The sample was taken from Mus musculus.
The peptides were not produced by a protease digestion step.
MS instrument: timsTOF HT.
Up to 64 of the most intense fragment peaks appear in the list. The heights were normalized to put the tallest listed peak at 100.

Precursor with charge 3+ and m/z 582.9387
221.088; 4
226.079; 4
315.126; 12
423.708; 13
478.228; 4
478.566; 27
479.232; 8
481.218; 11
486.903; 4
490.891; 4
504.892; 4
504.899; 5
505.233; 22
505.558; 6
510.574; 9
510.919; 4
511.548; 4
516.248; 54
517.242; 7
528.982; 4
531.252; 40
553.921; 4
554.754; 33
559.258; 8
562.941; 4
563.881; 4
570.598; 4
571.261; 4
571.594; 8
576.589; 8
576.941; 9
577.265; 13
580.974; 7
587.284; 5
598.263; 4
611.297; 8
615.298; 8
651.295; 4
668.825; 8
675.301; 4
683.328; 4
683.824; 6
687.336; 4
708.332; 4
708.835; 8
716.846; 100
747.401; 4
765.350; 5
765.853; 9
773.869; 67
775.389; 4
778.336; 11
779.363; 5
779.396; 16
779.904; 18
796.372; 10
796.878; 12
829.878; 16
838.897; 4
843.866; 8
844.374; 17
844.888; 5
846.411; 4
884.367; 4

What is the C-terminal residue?
Glutamine, i.e. Q.

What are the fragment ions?
716.846  y12++
773.869  y13++
516.248  y13+++
554.754  y9++
829.878  y14-NH3++
577.265  prec-NH3+++
423.708  y7++
315.126  b3+
481.218  y8++
576.941  prec-H2O+++
559.258  y14+++
611.297  y10++
587.284  internal-PNLFD
765.350  y13-NH3++
708.332  y12-NH3++
651.295  b11++
846.411  y7+
884.367  b8-NH3+

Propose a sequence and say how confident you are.
- AENPNLFDDRENKGQ | 99%